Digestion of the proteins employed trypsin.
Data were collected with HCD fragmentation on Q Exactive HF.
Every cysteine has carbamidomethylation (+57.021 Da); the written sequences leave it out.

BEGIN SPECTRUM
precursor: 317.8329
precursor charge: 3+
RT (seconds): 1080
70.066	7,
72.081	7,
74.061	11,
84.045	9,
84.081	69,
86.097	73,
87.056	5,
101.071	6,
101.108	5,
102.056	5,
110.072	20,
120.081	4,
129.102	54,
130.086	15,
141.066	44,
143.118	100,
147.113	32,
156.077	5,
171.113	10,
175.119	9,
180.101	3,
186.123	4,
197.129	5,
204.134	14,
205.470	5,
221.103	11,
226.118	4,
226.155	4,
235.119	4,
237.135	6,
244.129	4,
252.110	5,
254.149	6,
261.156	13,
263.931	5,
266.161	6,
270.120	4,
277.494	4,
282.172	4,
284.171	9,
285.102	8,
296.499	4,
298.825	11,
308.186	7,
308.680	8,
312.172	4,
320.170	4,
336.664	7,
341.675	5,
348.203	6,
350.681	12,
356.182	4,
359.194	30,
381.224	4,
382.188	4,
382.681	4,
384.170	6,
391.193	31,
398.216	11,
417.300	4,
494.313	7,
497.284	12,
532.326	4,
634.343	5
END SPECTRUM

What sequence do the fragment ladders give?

In neutral form, the 3+ precursor at m/z 317.8329 has a mass of 950.477 Da.

y-ion series, C-terminus onward, starting at 19.018 (water plus a proton):
y1 147.113: +128.095 = K
y2 261.156: +114.043 = N
y3 398.216: +137.060 = H
y4 497.284: +99.068 = V
y5 634.343: +137.059 = H
From the last y ion to the intact peptide (MH+): 317.14 = a gap of unknown composition

These singly charged ions give only part of the sequence: [317.14 Da]HVHNK.

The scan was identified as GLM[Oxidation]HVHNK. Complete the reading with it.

GLM[Oxidation] weighs 317.141, for the gap of 317.14.
The whole peptide comes to 950.476 Da, against 950.477 measured.

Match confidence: very strong, 99%
Peak assignments: 147.113 -> y(1) | 74.061 -> y(1) 2+ | 261.156 -> y(2) | 398.216 -> y(3) | 497.284 -> y(4) | 634.343 -> y(5) | 391.193 -> y(6) 2+ | 298.825 -> y(7) 3+ | 171.113 -> b(2) | 129.102 -> y(1)-H2O | 130.086 -> y(1)-NH3 | 244.129 -> y(2)-NH3 | 359.194 -> y(6)-CH4SO 2+ | 382.681 -> y(6)-NH3 2+ | 254.149 -> b(3)-CH4SO | 143.118 -> a(2) | 296.499 -> parent-CH4SO 3+ | 237.135 -> internal-HV | 252.110 -> internal-HN | 285.102 -> internal-M[Oxidation]H | 384.170 -> internal-M[Oxidation]HV | 72.081 -> V immonium | 84.081 -> K-NH3 immonium | 86.097 -> L/I immonium | 87.056 -> N immonium | 101.108 -> K immonium | 110.072 -> H immonium